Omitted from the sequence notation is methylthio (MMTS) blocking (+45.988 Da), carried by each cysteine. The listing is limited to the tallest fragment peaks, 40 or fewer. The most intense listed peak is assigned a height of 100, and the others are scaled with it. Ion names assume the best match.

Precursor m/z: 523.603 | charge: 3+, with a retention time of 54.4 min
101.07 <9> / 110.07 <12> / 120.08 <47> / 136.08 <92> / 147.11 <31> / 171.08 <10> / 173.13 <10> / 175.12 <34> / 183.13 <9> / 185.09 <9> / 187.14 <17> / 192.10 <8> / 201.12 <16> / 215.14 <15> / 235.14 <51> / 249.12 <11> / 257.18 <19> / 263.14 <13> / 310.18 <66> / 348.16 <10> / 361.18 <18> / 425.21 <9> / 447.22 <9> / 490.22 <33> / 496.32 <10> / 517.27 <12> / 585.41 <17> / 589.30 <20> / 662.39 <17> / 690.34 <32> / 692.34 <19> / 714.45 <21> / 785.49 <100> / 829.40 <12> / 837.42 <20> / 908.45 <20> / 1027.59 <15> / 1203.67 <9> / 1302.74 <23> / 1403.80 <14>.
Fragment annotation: {"175.12": "y1", "361.18": "y3", "490.22": "y4", "589.30": "y5", "690.34": "y6", "837.42": "y7", "908.45": "y8", "215.14": "b2", "187.14": "a2", "348.16": "internal PSY", "447.22": "internal PSYV", "120.08": "immonium F", "136.08": "immonium Y"}
Peptide: ITPSYVAFTVEGER
How sure: confident, 99%
Other possibilities: none found
PTMs: none
Chemical formula: C71H109N17O23
Calculated mass: 1567.7882 Da
Cleavages seen: 8 of 13
Protein match: Endoplasmic reticulum chaperone BIP (hspa5, A0A3G2LMS4)
Position in protein: 59-72
Measured neutral mass: 1567.787 Da

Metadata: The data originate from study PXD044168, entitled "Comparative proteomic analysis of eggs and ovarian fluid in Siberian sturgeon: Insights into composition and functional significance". The sample was taken from Acipenser baerii. Digest: trypsin. Mass spectrometer: Orbitrap Exploris 480.